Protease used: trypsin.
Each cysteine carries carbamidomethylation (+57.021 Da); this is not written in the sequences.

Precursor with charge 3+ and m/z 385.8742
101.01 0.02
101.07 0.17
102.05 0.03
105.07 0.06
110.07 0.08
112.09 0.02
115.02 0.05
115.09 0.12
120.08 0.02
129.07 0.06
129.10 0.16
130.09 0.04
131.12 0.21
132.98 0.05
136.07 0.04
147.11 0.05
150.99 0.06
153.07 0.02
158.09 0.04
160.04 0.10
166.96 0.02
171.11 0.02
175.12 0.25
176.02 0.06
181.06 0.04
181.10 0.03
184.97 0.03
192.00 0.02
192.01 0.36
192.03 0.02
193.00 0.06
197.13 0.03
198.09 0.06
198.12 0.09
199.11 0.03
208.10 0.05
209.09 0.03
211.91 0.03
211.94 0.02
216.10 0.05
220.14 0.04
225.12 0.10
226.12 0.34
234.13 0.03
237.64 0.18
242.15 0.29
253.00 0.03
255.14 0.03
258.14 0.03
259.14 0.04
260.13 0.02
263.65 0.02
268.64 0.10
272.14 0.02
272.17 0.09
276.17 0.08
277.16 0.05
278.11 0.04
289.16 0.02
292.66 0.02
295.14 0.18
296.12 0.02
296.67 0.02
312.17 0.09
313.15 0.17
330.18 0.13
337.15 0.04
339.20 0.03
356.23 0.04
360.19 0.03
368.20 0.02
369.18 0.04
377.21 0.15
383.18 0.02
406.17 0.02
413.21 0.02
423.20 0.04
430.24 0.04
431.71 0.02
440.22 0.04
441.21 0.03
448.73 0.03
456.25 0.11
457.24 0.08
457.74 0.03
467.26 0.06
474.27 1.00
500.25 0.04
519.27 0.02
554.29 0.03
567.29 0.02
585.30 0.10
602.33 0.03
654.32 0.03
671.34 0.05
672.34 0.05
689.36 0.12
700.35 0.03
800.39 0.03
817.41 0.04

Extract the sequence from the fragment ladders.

Charge 3+ and m/z 385.8742 put the neutral mass of the precursor at 1154.601 Da.

y ladder, read from the C-terminal end, beginning with water plus a proton (19.018):
y1 175.12: +156.10 = R
y2 276.17: +101.05 = T
y3 377.21: +101.04 = T
y4 474.27: +97.06 = P
y5 602.33: +128.06 = Q
y6 689.36: +87.03 = S
y7 817.41: +128.05 = Q
MH+ - last y ion: 338.20 = an unassigned stretch

b series read N-terminus first; origin at a proton (1.007):
b2 242.15: +241.14 = a gap that fits L/I + Q (order open)
b3 339.20: +97.05 = P
b4 467.26: +128.06 = Q
b5 554.29: +87.03 = S

That gives [241.14]PQSQPTTR; these steps do not settle the rest.

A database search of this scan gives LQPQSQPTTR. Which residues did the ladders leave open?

- LQ: calculated 241.143, observed 241.14
Calculated mass 1154.604 Da; observed 1154.601 Da.

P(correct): 99%
Fragment assignments: 175.12: y1; 276.17: y2; 377.21: y3; 474.27: y4; 237.64: y4++; 602.33: y5; 689.36: y6; 817.41: y7; 457.74: y8++; 242.15: b2; 339.20: b3; 467.26: b4; 554.29: b5; 158.09: y1-NH3; 259.14: y2-NH3; 360.19: y3-NH3; 456.25: y4-H2O; 457.24: y4-NH3; 585.30: y5-NH3; 292.66: y5-H2O++; 671.34: y6-H2O; 672.34: y6-NH3; 800.39: y7-NH3; 448.73: y8-H2O++; 225.12: b2-NH3; 171.11: internal PT-CO; 181.10: internal PT-H2O; 198.09: internal QS-H2O; 198.12: internal QP-CO; 199.11: internal PT; 216.10: internal QS; 226.12: internal QP; 295.14: internal PQS-H2O; 313.15: internal PQS; 441.21: internal QPQS; 101.07: immonium Q; 112.09: immonium R-NH3